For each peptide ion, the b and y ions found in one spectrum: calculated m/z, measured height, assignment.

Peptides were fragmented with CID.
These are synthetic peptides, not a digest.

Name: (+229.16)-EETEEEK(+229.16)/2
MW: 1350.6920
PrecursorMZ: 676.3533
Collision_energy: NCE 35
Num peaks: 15
359.213 53 b1
376.276 80 y1
382.205 2 y4^2
432.729 2 y5^2
488.255 86 b2
497.251 2 y6^2
505.318 67 y2
589.303 42 b3
634.361 88 y3
718.346 68 b4
763.404 39 y4
847.388 75 b5
864.451 100 y5
976.431 98 b6
993.494 66 y6

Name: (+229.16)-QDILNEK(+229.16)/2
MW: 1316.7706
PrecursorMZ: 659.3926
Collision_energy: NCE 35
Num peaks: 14
358.229 20 b1
376.276 52 y1
423.268 2 y5^2
473.256 100 b2
480.782 2 y6^2
505.318 27 y2
586.340 38 b3
619.361 35 y3
699.424 25 b4
732.445 41 y4
813.467 14 b5
845.529 75 y5
942.509 27 b6
960.556 47 y6

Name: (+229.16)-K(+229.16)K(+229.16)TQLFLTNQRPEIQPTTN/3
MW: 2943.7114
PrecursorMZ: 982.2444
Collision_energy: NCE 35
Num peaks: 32
432.209 5 y4
472.847 1 b2^2
523.370 2 b3^2
560.267 1 y5
587.428 13 b1
643.942 9 b5^2
717.476 16 b6^2
774.018 9 b7^2
802.394 4 y7
824.542 5 b8^2
829.928 4 y14^2
881.563 9 b9^2
886.471 2 y15^2
899.447 5 y8
944.686 12 b2
945.593 10 b10^2
950.500 20 y16^2
1023.643 20 b11^2
1045.734 1 b3
1055.548 3 y9
1136.691 20 b13^2
1173.792 1 b4
1179.653 6 y18^2
1183.607 2 y10
1193.233 23 b14^2
1257.262 100 b15^2
1286.876 1 b5
1297.650 2 y11
1356.312 3 b17^2
1398.697 4 y12
1511.781 2 y13
1658.850 1 y14

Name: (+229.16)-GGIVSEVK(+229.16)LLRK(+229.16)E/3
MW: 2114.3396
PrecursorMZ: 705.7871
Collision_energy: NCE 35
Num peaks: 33
287.192 7 b1
331.213 2 y3^2
344.213 16 b2
387.755 3 y4^2
444.297 3 y5^2
457.297 28 b3
505.318 24 y2
556.366 19 b4
614.887 29 b8^2
622.926 16 y6^2
643.398 28 b5
661.419 21 y3
671.429 26 b9^2
672.461 100 y7^2
727.971 26 b10^2
736.982 12 y8^2
772.440 48 b6
774.503 10 y4
780.498 26 y9^2
806.022 19 b11^2
830.032 57 y10^2
871.509 12 b7
886.574 12 y11^2
887.588 14 y5
915.085 38 y12^2
984.650 5 b12^2
1228.767 3 b8
1244.845 3 y6
1341.851 2 b9
1343.914 2 y7
1454.935 5 b10
1472.956 2 y8
1559.989 2 y9

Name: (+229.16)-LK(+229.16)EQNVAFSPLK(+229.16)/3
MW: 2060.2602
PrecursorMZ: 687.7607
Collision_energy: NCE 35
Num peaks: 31
293.710 3 y3^2
337.226 2 y4^2
343.254 2 b1
350.760 1 b2^2
376.276 16 y1
415.281 11 b3^2
479.310 8 b4^2
489.360 7 y2
536.332 47 b5^2
585.866 53 b6^2
586.413 100 y3
621.385 72 b7^2
673.445 35 y4
681.385 1 y10^2
694.919 28 b8^2
738.435 57 b9^2
786.961 1 b10^2
820.513 32 y5
829.555 3 b3
843.503 4 b11^2
860.014 6 y11^2
891.550 27 y6
957.613 2 b4
990.619 4 y7
1071.656 2 b5
1104.661 2 y8
1170.725 2 b6
1232.720 1 y9
1241.762 3 b7
1388.830 2 b8
1475.862 1 b9

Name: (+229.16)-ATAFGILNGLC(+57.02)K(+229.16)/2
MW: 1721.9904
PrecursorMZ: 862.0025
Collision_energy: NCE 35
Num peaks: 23
301.207 20 b1
376.276 22 y1
402.255 35 b2
473.292 52 b3
536.306 52 y2
620.361 55 b4
649.390 15 y3
677.382 80 b5
706.412 62 y4
711.902 1 y11^2
790.466 88 b6
820.455 81 y5
903.550 50 b7
933.539 100 y6
1017.593 36 b8
1046.623 20 y7
1074.615 17 b9
1103.644 92 y8
1187.699 22 b10
1250.713 49 y9
1321.750 28 y10
1347.729 11 b11
1422.798 29 y11

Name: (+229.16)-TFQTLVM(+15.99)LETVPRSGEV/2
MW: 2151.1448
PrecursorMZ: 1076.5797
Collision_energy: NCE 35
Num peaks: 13
606.345 20 b3
644.336 100 y6
707.393 40 b4
743.405 20 y7
820.477 60 b5
844.452 80 y8
919.545 100 b6
973.495 40 y9
1018.040 40 b16^2
1086.579 20 y10
1233.614 20 y11
1308.707 40 b9
1332.683 20 y12

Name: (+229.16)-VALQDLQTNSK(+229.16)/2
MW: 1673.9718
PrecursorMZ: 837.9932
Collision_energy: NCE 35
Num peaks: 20
329.239 19 b1
376.276 7 y1
400.276 27 b2
463.308 11 y2
513.360 26 b3
577.351 15 y3
641.418 23 b4
678.398 31 y4
756.445 100 b5
806.457 25 y5
869.529 16 b6
919.541 82 y6
997.588 21 b7
1034.568 33 y7
1098.636 7 b8
1162.627 28 y8
1212.679 7 b9
1275.711 23 y9
1299.711 7 b10
1346.748 37 y10

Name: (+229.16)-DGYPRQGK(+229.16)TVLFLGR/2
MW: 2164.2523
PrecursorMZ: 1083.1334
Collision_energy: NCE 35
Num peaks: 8
780.949 1 b10^2
800.996 3 y12^2
837.491 1 b11^2
911.038 100 y14^2
967.567 2 b13^2
996.078 4 b14^2
1219.772 1 y9
1347.831 2 y10

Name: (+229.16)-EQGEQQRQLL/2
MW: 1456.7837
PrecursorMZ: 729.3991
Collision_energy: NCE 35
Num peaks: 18
359.213 13 b1
486.267 1 y8^2
487.271 11 b2
529.346 8 y4
543.281 30 b7^2
544.293 8 b3
550.296 2 y9^2
607.310 31 b8^2
657.404 5 y5
663.852 63 b9^2
673.335 100 b4
785.463 16 y6
801.394 14 b5
914.505 2 y7
929.453 9 b6
971.527 11 y8
1085.554 3 b7
1099.585 13 y9

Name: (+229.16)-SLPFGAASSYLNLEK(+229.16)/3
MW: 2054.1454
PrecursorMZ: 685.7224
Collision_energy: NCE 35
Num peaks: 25
317.202 2 b1
366.726 2 y4^2
376.276 60 y1
423.268 2 y5^2
430.286 15 b2
504.800 8 y6^2
505.318 100 y2
527.339 2 b3
548.316 4 y7^2
591.832 6 y8^2
618.402 27 y3
627.351 8 y9^2
662.869 60 y10^2
674.407 29 b4
731.429 10 b5
732.445 48 y4
764.914 4 y12^2
802.466 17 b6
845.529 19 y5
869.982 4 y14^2
873.503 15 b7
960.535 6 b8
1008.593 6 y6
1047.567 6 b9
1210.631 6 b10

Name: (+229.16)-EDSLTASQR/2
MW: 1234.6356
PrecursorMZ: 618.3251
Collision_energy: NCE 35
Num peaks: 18
175.119 6 y1
231.127 4 y4^2
303.178 2 y2
338.193 4 y6^2
359.213 16 b1
390.210 4 y3
461.247 5 y4
474.240 100 b2
561.272 14 b3
562.294 14 y5
674.356 17 b4
675.378 15 y6
762.410 91 y7
775.404 25 b5
846.441 29 b6
877.437 25 y8
933.473 16 b7
1061.531 23 b8

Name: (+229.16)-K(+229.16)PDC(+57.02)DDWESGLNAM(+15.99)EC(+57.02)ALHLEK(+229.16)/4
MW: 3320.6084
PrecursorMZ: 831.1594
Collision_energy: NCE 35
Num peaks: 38
376.276 24 y1
378.234 18 y4^2
400.258 53 b3^2
505.318 35 y2
537.786 24 b5^2
550.310 12 y7^2
587.428 12 b1
595.300 100 b6^2
614.831 6 y8^2
618.402 47 y3
649.655 18 y15^3
688.349 18 y9^2
723.868 12 y10^2
752.861 47 b8^2
755.461 53 y4
780.889 12 y11^2
788.366 6 y18^3
796.377 18 b9^2
799.508 24 b3
865.942 12 y13^2
868.545 41 y5
881.430 35 b11^2
902.078 29 b19^3
909.458 24 y14^2
912.403 6 y21^3
938.451 18 b12^2
939.582 47 y6
973.979 35 y15^2
982.787 18 b21^3
1047.487 12 b14^2
1067.019 41 y16^2
1074.565 6 b5
1112.009 18 b15^2
1124.532 18 y17^2
1227.542 12 b17^2
1228.656 12 y8
1262.061 18 y19^2
1284.084 24 b18^2

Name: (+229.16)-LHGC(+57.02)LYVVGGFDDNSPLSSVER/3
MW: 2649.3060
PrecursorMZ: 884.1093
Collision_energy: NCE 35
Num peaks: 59
269.171 4 b3^2
289.151 1 y5^2
304.162 4 y2
343.254 24 b1
349.186 9 b4^2
403.230 4 y3
405.728 31 b5^2
437.735 4 y8^2
480.313 7 b2
487.260 65 b6^2
490.262 34 y4
494.757 1 y9^2
536.794 100 b7^2
537.335 10 b3
552.270 6 y10^2
577.294 40 y5
586.328 50 b8^2
609.784 9 y11^2
614.839 38 b9^2
643.350 72 b10^2
683.318 4 y12^2
690.378 6 y6
697.365 16 b4
711.828 24 y13^2
716.884 41 b11^2
740.339 37 y14^2
774.398 44 b12^2
787.431 72 y7
789.873 59 y15^2
810.449 51 b5
831.911 31 b13^2
839.408 31 y16^2
874.463 65 y8
888.932 7 b14^2
920.939 10 y17^2
932.448 97 b15^2
973.513 44 b6
977.481 4 y18^2
980.975 6 b16^2
988.506 25 y9
1037.517 37 b17^2
1057.497 1 y19^2
1072.581 56 b7
1081.033 38 b18^2
1086.007 7 y20^2
1103.533 15 y10
1124.549 10 b19^2
1154.537 22 y21^2
1171.650 38 b8
1174.083 10 b20^2
1218.560 28 y11
1228.671 18 b9
1238.604 56 b21^2
1285.693 3 b10
1365.628 4 y12
1422.650 13 y13
1432.761 4 b11
1479.671 24 y14
1578.740 18 y15